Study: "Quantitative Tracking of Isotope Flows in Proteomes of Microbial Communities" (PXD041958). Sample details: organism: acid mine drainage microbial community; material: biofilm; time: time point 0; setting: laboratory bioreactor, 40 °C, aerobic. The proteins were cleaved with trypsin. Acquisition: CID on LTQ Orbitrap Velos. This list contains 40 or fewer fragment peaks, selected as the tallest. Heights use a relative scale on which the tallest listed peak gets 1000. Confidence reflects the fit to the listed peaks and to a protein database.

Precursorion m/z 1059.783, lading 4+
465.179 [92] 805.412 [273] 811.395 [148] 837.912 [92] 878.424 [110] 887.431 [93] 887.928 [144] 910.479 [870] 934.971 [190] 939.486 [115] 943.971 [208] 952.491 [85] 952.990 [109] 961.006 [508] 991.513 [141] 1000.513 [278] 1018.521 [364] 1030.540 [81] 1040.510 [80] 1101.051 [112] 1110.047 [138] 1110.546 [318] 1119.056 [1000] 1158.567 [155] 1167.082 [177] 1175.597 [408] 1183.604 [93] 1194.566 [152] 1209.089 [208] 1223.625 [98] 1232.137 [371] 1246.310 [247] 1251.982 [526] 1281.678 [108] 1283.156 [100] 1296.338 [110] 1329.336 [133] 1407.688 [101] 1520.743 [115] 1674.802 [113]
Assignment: SYTMPFYSGLKQN[+0.9840]GVVLINSDTPIPLQPDEVRELEER
P(correct): 60%
Other possibilities: SYTMPFYSGLKQ[+0.9840]NGVVLINSDTPIPLQPDEVRELEER, probability 20%; another sequence or form, probability 20%
Too few site-determining ions to place the modification firmly.
Measured neutral mass: 4235.103 Da
Assignments for the first candidate:
805.41 y13++
910.48 y15++
961.01 y16++
1018.52 y17++
1119.06 y19++
1175.60 y20++
1232.14 y21++
1281.68 y22++
1030.54 y27+++
1251.98 y33+++
1329.34 y35+++
887.43 b16++
943.97 b17++
1000.51 b18++
1101.05 b20++
1158.57 b21++
1209.09 b22++
952.49 y16-NH3++
1110.05 y19-H2O++
1110.55 y19-NH3++
1167.08 y20-NH3++
1223.63 y21-NH3++
465.18 b4-H2O
878.42 b16-H2O++
934.97 b17-H2O++
991.51 b18-H2O++
887.93 b16++ isotope
952.99 y16-NH3++ isotope